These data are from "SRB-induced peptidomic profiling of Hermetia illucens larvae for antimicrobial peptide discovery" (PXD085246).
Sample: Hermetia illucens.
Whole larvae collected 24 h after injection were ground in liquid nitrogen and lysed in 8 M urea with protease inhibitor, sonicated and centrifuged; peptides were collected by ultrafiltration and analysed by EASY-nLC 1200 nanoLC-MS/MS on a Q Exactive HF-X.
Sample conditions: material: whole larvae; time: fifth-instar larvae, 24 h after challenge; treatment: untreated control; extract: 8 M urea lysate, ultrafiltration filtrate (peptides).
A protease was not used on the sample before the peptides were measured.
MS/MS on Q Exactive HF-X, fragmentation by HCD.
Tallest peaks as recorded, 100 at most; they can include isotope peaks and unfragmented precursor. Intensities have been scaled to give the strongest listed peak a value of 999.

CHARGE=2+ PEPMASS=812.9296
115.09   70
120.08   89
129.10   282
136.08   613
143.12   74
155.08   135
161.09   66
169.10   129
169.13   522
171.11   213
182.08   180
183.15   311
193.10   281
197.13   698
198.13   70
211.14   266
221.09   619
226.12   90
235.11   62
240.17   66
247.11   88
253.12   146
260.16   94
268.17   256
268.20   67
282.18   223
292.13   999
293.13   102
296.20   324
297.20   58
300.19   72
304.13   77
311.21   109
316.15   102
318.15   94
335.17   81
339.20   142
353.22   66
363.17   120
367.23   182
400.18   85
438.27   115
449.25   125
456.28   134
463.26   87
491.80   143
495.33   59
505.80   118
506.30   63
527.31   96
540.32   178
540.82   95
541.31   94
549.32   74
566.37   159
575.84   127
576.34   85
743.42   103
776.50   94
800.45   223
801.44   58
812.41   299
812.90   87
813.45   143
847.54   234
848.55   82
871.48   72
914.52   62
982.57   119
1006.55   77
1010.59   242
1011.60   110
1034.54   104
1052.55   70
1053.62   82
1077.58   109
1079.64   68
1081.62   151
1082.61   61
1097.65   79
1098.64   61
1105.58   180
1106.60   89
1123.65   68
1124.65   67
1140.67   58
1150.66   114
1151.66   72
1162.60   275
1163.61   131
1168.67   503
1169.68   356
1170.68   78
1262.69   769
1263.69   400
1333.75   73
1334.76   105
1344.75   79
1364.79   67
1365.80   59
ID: GYAAPLARYAAGPLAY
Chance of being right: 0.99
Close rivals: none in contention
Chemical formula: C77H113N19O20 | Calculated mass: 1623.8409 Da | Mass error: +2.3 ppm | Matched intensity: 39% | Cleavages seen: 10 of 15 | Taxon: Hermetia illucens | Measured neutral mass: 1623.845 Da | Stretches of unproven order: G1-Y2, P5-L6, A7-R8, Y9-A10, P13-L14
Interpreted peaks: y1 at 182.08; y2 at 253.12; y4 at 463.26; y10 at 1052.55; y12 at 1262.69; b2 at 221.09; b3 at 292.13; b4 at 363.17; b8 at 800.45; b10 at 1034.54; b11 at 1105.58; b12 at 1162.60; y2-H2O at 235.11; a2 at 193.10; a4 at 335.17; a10 at 1006.55; a11 at 1077.58; AGP internal at 226.12; GPL internal at 268.17; APL internal at 282.18; AGPL internal at 339.20; AAPL internal at 353.22; Imm-Y at 136.08; b3 13C at 293.13; b8 13C at 801.44; b12 13C at 1163.61; y12 13C at 1263.69